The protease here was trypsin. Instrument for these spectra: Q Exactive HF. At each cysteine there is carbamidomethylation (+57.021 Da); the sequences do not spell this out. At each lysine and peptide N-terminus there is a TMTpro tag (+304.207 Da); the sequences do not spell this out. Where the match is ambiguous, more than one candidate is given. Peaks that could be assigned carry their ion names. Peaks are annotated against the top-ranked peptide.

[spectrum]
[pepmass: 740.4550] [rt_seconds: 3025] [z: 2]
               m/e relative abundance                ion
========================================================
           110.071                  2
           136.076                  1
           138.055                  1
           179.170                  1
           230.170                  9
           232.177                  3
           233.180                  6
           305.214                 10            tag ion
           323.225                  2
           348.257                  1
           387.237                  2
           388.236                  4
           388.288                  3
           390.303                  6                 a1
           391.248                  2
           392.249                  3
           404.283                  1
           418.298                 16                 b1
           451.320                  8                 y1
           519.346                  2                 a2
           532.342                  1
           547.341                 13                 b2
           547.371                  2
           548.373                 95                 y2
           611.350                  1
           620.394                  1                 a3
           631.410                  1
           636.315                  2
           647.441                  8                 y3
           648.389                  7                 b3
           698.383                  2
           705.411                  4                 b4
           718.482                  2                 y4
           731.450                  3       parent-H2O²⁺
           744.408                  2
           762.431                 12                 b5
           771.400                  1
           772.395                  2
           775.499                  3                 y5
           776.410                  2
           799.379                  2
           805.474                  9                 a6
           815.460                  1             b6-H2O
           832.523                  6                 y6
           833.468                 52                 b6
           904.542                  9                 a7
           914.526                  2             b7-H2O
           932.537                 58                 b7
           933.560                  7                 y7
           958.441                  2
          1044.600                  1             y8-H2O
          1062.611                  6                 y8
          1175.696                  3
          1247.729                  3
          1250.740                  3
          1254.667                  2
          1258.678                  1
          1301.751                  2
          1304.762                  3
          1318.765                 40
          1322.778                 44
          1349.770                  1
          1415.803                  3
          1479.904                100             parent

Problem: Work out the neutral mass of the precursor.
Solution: It comes to 1478.895 Da, via (m/z − 1.00728) × 2.

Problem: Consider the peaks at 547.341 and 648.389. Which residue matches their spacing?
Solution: The spacing of 101.048 matches threonine (T), whose residue mass is 101.048.

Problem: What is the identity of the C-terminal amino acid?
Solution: It is lysine (K).

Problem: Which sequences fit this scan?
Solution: LETGGAVPK
Confidence in the match: confident